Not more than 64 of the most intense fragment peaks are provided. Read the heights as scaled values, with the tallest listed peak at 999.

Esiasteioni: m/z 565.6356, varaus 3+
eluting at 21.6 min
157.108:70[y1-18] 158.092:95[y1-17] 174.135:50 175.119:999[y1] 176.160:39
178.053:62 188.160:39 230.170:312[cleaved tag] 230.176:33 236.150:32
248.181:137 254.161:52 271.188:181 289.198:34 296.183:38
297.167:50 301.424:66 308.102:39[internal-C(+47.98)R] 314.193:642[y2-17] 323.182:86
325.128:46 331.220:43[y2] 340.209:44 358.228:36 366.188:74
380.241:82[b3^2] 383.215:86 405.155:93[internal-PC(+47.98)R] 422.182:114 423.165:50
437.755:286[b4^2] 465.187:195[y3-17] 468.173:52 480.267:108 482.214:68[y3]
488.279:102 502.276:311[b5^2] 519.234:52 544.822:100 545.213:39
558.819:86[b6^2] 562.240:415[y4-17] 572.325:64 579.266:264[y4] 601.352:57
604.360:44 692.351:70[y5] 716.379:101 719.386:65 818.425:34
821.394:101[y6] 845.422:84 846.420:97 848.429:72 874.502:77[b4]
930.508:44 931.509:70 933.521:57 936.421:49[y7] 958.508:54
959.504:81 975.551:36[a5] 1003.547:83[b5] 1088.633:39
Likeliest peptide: (+229.16)-GK(+229.16)DDEIPC(+47.98)RR, probability 0.90
Modifications: a TMT 6/10/11-plex tag on the N-terminus, a TMT 6/10/11-plex tag on K2 and trioxidation on C8 | Formula: C63[13C]8H121N19[15N]2O24S | Calculated mass: 1693.8823 Da | Mass error: +1.6 ppm | Bond coverage: 7 of 9 | Protein: Disks large-associated protein 1 (Dlgap1, Q9D415) | Position in protein: 338-347 | Neutral mass: 1693.885 Da | Order not shown by the fragments: G1-D3

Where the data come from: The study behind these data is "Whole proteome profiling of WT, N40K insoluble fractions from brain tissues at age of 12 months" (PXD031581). This sample is of Mus musculus origin. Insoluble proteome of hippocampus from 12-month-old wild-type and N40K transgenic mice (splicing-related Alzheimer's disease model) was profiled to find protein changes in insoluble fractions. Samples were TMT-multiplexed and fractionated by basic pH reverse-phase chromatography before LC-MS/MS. The protein sample was treated with trypsin for digestion. The measurements used Q Exactive HF as the mass spectrometer and HCD for fragmentation.